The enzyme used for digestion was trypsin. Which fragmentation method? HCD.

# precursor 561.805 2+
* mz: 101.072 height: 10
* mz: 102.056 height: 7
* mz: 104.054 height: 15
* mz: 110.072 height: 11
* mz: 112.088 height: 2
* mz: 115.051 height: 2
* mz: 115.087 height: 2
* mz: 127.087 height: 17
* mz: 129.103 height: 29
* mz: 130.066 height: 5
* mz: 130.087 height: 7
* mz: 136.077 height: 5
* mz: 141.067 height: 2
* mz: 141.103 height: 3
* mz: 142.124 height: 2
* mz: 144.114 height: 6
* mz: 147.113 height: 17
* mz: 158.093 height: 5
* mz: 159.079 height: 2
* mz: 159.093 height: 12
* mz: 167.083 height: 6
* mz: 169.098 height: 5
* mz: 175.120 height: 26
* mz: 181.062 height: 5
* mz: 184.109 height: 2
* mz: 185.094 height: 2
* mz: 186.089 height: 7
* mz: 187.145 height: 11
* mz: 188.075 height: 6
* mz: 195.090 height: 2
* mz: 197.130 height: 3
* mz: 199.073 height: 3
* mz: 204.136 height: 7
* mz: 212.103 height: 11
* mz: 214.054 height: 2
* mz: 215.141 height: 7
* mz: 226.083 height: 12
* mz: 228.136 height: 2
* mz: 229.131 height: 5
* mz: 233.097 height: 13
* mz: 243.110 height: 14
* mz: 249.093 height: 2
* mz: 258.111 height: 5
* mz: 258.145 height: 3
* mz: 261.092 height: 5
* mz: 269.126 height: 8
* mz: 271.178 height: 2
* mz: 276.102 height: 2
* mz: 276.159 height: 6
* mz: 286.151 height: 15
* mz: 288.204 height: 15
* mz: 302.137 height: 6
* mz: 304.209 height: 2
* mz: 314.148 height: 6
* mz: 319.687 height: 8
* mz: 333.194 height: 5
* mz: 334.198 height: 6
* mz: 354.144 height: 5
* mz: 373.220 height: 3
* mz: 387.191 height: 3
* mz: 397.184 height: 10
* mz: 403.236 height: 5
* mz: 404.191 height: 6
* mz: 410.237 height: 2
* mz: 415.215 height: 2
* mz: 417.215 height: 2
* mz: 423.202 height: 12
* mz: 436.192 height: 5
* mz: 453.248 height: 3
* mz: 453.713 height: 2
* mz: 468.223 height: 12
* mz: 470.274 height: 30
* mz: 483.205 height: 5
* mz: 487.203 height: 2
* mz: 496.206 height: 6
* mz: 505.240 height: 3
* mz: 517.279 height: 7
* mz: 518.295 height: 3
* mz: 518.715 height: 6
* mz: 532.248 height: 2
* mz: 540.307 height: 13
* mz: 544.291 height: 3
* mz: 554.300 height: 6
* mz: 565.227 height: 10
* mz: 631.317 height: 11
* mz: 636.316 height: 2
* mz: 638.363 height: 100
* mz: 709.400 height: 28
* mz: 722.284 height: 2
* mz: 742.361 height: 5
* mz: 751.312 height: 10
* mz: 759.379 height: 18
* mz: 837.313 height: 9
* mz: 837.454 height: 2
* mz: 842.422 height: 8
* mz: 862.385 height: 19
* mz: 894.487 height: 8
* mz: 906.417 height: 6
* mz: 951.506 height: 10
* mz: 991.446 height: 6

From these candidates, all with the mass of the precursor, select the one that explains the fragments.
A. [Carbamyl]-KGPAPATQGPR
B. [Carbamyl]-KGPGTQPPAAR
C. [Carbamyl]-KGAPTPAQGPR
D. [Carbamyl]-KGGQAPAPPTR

D
Count the b and y ions that match: 4 for A, 4 for B, 4 for C and 11 for D.

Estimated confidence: firm
Ions assigned:
175.12: y1
373.22: y3
470.27: y4
638.36: y6
319.69: y6²⁺
709.40: y7
837.45: y8
894.49: y9
951.51: y10
229.13: b2
286.15: b3
158.09: y1-NH3
453.25: y4-NH3
212.10: b2-NH3
269.13: b3-NH3
397.18: b4-NH3
468.22: b5-NH3
636.32: b7-NH3
415.22: b9-H2O²⁺
144.11: a1
243.11: GGQ internal
314.15: GGQA internal
101.07: imm Q
112.09: imm R-NH3